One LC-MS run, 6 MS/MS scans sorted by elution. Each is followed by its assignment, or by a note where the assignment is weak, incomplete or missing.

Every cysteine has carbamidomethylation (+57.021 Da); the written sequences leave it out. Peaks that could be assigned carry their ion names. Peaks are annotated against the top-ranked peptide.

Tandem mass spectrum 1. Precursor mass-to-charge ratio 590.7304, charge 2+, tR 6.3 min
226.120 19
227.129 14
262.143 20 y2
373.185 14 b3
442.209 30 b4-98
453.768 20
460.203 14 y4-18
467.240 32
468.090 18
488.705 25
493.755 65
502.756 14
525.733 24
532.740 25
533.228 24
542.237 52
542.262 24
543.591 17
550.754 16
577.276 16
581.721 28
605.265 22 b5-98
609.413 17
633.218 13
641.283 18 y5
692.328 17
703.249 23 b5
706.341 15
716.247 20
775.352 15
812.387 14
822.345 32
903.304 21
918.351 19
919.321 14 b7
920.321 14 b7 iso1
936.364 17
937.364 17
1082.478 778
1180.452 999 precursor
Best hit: RSES[+79.9663]YSEDK
Reliability: probable, 85%

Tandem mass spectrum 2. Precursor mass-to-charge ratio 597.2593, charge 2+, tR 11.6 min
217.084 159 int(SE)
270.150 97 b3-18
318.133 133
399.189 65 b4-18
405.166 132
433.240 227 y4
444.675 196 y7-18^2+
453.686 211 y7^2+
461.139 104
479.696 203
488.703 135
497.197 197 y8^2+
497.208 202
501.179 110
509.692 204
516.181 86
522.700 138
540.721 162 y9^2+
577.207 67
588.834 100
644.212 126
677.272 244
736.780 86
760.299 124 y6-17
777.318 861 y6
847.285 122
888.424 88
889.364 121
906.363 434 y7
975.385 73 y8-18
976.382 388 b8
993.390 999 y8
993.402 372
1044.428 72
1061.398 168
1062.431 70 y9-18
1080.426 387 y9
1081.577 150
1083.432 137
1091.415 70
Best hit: LSSETY[+79.9663]SQAK
Reliability: secure, 99%

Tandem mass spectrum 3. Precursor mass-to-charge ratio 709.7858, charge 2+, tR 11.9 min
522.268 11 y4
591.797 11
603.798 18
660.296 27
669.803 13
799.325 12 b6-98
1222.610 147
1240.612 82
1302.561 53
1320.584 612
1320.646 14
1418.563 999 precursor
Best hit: SRY[+79.9663]SRS[+79.9663]PYSR
Reliability: outside chance, 20%
Lower-ranked matches: S[+79.9663]RYSRS[+79.9663]PYSR, outside chance, 15%; SRYS[+79.9663]RS[+79.9663]PYSR, outside chance, 10%

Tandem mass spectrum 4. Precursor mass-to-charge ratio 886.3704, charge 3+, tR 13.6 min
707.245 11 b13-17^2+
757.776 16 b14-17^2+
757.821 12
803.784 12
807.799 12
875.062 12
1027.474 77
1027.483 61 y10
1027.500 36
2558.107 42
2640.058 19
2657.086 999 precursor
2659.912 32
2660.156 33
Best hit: GNTES[+79.9663]KTDGDDTETVPSEQSHASGK
Reliability: outside chance, 20%
Lower-ranked matches: GNTESKTDGDDTET[+79.9663]VPSEQSHASGK, outside chance, 15%; GNT[+79.9663]ESKTDGDDTETVPSEQSHASGK, outside chance, 10%; GNTESKT[+79.9663]DGDDTETVPSEQSHASGK, outside chance, 10%

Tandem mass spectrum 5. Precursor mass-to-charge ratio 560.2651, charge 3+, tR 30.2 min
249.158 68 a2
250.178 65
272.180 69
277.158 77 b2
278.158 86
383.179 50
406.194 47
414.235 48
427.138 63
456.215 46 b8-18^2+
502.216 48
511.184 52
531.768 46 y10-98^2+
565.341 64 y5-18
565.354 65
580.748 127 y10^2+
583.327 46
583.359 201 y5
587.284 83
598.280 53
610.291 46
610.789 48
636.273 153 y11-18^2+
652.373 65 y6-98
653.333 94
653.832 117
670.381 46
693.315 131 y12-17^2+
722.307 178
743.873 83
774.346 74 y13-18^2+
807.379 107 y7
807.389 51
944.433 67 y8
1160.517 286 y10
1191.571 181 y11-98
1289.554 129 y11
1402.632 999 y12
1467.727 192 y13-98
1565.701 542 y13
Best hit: IYLESEHGS[+79.9663]PLTPR
Reliability: secure, 98%

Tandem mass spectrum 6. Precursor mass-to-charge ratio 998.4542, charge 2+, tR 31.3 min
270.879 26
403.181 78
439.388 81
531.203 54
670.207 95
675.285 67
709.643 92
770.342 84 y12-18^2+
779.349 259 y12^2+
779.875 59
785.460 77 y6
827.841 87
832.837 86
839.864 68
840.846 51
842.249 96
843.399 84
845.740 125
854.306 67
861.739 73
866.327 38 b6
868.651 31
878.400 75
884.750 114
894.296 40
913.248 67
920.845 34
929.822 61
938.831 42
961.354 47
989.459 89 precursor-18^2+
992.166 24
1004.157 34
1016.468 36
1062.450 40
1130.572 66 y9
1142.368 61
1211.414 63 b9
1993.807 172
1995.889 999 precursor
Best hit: FYQPY[+79.9663]SEDTQQQIIR
Reliability: uncertain, 45%
Lower-ranked matches: FYQPYS[+79.9663]EDTQQQIIR, outside chance, 10%

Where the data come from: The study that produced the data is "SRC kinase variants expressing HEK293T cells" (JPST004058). The material is from Homo sapiens. Recorded for this sample: strain: HEK293T; material: cell lysate; extract: TiO2 phosphopeptide enrichment. Enzyme used for proteolysis: trypsin.